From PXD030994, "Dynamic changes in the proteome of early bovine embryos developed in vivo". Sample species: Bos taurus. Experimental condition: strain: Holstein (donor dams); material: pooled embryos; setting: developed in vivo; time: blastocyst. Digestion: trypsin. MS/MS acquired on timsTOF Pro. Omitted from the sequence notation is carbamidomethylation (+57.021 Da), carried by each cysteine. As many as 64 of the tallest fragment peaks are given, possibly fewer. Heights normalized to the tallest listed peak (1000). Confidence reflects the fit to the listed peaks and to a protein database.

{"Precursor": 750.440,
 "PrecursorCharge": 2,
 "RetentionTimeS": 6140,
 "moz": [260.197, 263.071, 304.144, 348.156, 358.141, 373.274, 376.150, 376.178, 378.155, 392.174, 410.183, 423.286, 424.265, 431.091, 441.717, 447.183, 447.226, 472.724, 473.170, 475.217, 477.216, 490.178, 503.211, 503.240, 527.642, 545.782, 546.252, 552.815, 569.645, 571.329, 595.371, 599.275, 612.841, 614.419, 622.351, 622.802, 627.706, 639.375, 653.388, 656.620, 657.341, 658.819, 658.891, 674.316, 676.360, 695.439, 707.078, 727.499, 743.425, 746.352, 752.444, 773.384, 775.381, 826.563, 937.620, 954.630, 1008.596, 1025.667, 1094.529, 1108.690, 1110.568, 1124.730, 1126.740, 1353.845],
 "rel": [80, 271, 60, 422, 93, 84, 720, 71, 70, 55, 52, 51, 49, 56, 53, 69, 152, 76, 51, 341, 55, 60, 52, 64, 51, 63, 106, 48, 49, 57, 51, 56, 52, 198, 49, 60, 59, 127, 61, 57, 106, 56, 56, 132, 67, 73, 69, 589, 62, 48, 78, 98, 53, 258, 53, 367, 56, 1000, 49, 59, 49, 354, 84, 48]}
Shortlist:
1. M(+15.99)DIVAQVLQILLK (firm, 99%)
Share of listed intensity explained: 66%; Bonds covered: 9 of 12; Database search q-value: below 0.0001; From protein: Cullin-1 (LOC112446327, A0AAA9TP30); Organism: Bos taurus; Measured neutral mass: 1498.865 Da
What each peak is:
ion	m/z
y2	260.197
b2	263.071
a3	348.156
b3-H2O	358.141
y3	373.274
b3	376.150
a4	447.226
b4	475.217
b5	546.252
y5	614.419
b6	674.316
y6	727.499
b7	773.384
y7	826.563
y8-NH3	937.620
y8	954.630
y9	1025.667
b10-NH3	1110.568
y10	1124.730